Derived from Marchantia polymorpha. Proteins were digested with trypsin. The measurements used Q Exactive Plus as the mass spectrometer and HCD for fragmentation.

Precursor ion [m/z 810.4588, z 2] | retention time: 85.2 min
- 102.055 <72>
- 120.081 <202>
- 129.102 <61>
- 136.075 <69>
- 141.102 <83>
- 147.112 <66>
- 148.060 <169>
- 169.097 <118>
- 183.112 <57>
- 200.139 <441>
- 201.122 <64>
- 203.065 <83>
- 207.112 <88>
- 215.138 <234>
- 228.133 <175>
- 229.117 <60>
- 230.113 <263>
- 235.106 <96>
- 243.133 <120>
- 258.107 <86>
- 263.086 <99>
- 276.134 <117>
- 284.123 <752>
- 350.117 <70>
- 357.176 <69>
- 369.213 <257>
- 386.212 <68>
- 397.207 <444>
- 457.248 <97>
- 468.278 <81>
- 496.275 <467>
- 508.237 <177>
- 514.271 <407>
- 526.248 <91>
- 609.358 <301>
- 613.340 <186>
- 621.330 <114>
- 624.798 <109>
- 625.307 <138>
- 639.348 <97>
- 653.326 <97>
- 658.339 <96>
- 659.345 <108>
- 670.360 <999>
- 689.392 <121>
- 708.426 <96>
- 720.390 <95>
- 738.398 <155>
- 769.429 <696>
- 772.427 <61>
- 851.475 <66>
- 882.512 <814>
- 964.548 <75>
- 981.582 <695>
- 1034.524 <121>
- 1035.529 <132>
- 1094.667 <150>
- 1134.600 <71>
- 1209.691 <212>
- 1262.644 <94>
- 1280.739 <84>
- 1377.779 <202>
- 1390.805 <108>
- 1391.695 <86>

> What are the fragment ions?
670.360 = y7, 882.512 = y9, 284.123 = int. PAD, 769.429 = y8, 981.582 = y10, 496.275 = int. PADIV, 397.207 = int. LPAD, 514.271 = y5, 609.358 = int. PADIVI, 230.113 = y2, 215.138 = a2, 1209.691 = y12, 1377.779 = y14, 613.340 = y6, 508.237 = b5-H2O, 228.133 = int. VGA, 738.398 = b7, 1094.667 = y11, 689.392 = y14^2, 243.133 = b2, 169.097 = int. PA, 1390.805 = b14, 457.248 = y4, 720.390 = b7-H2O, 526.248 = b5, 141.102 = int. PA-CO, 964.548 = y10-NH3, 102.055 = a1, 386.212 = y3, 201.122 = int. DI-CO, 229.117 = int. DI

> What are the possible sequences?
{"ELPADIVIVGVGARPN": "very high, 99%"}

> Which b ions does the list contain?
b2, b5, b7 and b14.

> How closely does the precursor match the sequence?
Error -0.7 ppm vs. calculated m/z 810.4594.

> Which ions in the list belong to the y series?
y2, y3, y4, y5, y6, y7, y8, y9, y10, y11, y12 and y14.